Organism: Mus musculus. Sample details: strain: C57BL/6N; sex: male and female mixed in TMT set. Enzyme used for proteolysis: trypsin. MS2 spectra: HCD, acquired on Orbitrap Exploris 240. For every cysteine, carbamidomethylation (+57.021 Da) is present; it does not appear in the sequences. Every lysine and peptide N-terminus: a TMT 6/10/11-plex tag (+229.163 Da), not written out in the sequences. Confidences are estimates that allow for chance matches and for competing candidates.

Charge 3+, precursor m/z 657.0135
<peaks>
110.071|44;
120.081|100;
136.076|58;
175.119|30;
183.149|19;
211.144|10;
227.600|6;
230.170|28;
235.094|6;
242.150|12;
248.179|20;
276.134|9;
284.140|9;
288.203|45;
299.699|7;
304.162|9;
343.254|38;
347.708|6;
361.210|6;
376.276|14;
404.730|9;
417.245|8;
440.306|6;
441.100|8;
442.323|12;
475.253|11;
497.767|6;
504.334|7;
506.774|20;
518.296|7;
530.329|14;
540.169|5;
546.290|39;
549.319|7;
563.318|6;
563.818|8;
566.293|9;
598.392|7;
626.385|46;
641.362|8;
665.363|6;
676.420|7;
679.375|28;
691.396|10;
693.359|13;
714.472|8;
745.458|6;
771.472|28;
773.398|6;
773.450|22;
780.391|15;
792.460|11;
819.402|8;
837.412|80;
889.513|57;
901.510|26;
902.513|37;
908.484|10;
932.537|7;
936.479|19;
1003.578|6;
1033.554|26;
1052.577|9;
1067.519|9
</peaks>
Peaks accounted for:
ion	m/z
imm(F)	120.08
b6	837.41
b3	546.29
y7	902.51
y1	175.12
cleaved tag	230.17
y6	771.47
y8	1033.55
b7	936.48
b5	780.39
y4	530.33
b4	693.36
b2	475.25
a7	908.48
b8	1067.52
y2	304.16
y5-NH3	641.36
y3	417.25
b6-H2O	819.40
a3	518.30
b1	361.21
a4	665.36
Candidate peptides: {"MNAFSGVMMLQLLER": "secure, 99%"}
Elemental formula: C83[13C]4H146N21[15N]O23S3
Calculated monoisotopic mass: 1968.0198 Da
Precursor error: -0.6 ppm
Bond coverage: 13 of 14
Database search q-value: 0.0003
Source protein: Ethylmalonyl-CoA decarboxylase (Echdc1, Q9D9V3)
Species: Mus musculus
Measured neutral mass: 1968.019 Da